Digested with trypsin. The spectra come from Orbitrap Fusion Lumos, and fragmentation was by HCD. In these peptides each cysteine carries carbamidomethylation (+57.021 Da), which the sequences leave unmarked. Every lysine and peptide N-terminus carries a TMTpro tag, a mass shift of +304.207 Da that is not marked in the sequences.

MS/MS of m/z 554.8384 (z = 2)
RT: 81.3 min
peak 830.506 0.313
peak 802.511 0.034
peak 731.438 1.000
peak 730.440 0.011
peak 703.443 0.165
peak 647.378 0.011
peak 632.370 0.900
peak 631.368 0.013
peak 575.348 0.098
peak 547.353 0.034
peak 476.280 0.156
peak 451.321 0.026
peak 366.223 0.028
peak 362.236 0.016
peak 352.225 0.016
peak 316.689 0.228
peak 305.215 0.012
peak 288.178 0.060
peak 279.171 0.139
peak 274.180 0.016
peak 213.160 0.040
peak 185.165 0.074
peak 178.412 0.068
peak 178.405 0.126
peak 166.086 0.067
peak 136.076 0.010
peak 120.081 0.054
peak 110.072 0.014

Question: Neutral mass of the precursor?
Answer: Result 1107.662 Da; calc: (m/z − 1.00728) × 2.

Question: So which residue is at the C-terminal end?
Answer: F, that is, phenylalanine.

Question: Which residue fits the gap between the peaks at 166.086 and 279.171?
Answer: The residue mass of leucine or isoleucine (L/I) is 113.084, which matches the gap of 113.085.

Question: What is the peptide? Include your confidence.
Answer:
#1 GNVGVVLF (0.99)

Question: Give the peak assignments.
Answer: 120.081 is imm. F, 166.086 is y1, 185.165 is int. VL-CO, 213.160 is int. VL, 279.171 is y2, 305.215 is tag ion, 362.236 is b1, 476.280 is b2, 547.353 is a3, 575.348 is b3, 632.370 is b4, 703.443 is a5, 731.438 is b5, 802.511 is a6, 830.506 is b6

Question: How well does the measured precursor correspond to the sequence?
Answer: Computed m/z 554.8379, giving +0.9 ppm error.